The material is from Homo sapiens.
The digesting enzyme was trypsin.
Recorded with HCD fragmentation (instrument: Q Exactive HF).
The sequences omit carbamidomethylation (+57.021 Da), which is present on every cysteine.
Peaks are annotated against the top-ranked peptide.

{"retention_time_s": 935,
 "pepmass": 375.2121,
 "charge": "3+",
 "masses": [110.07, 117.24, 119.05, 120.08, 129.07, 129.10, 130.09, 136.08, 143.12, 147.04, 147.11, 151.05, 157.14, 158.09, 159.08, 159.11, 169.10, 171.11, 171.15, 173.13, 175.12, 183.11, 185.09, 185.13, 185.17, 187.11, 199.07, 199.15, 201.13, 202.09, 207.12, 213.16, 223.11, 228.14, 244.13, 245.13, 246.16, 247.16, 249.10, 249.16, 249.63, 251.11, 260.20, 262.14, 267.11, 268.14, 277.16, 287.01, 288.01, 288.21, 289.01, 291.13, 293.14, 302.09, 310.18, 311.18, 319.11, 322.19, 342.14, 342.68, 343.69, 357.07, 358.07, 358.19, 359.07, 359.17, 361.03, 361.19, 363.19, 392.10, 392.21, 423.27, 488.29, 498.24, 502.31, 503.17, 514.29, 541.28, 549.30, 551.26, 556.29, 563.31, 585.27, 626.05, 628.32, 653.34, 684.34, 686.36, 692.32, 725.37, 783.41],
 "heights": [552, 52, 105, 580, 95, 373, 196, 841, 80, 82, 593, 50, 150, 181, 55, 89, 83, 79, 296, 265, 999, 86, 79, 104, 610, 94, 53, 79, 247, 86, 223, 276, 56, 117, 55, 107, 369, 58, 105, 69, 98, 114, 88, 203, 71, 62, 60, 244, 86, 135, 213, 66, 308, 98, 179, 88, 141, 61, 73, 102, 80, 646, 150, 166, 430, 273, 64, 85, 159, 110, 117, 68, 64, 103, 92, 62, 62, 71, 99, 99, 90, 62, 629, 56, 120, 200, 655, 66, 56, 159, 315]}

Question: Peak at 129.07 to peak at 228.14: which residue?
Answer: A gap of 99.07 fits valine (V), residue mass 99.07.

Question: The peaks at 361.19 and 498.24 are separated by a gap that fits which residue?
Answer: The gap comes to 137.05. The residue that fits is histidine (H), residue mass 137.06.

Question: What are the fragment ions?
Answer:
175.12  y1 +R
246.16  y2 +A
361.19  y3 +D
498.24  y4 +H
249.63  y4 2+
585.27  y5 +S
293.14  y5 2+
684.34  y6 +V
342.68  y6 2+
783.41  y7 +V
392.21  y7 2+
129.07  b2 +GA
228.14  b3 +V
158.09  y1-NH3
110.07  immonium H

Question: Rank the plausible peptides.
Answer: GAVIVVSHDAR (confident)

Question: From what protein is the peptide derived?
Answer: ATP-binding cassette sub-family F member 1 (ABCF1, Q8NE71), residues 790 to 800.

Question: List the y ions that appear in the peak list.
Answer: y1, y2, y3, y4, y5, y6 and y7.

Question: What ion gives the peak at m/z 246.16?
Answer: m/z 246.16: y2, the last 2 residues (AR), charge 1+.